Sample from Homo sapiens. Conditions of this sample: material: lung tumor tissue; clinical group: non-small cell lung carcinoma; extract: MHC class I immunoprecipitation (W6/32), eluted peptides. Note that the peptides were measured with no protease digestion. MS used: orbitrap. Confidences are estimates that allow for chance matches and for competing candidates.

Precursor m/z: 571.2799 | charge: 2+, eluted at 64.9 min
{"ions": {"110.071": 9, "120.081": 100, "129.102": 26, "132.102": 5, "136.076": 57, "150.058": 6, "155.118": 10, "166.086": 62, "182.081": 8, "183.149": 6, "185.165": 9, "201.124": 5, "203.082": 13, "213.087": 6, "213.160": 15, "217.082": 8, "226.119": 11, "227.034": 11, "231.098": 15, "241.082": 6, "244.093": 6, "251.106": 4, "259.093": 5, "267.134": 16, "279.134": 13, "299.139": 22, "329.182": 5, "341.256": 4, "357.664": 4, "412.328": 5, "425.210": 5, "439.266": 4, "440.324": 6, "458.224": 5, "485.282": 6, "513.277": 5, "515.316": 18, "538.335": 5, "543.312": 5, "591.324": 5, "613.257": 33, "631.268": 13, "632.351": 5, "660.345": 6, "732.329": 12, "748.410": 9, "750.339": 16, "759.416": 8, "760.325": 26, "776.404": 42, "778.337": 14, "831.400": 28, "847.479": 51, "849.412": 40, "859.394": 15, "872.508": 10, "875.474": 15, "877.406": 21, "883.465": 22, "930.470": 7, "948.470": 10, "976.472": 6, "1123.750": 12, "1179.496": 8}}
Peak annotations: y1 = 166.086; y7 = 883.465; b2 = 259.093; b5 = 631.268; b6 = 778.337; b7 = 877.406; b8 = 976.472; b2-H2O = 241.082; b5-H2O = 613.257; b6-H2O = 760.325; b7-H2O = 859.394; a2 = 231.098; a6 = 750.339; a7 = 849.412; imm. F = 120.081
First choice: EETDRFVVF
P(correct): 0.99
Mods: none | Formula: C52H76N12O17 | Theoretical neutral mass: 1140.5451 Da | Error: +0.1 ppm | Matched intensity: 41% | Species: Homo sapiens | Observed mass: 1140.545 Da | Stretches of unproven order: T3-R5
Probably mixed in: RQLSFSGVTF (2+), giving y2 = 267.134; b4 = 485.282; b5 = 632.351; b7 = 776.404; b8 = 875.474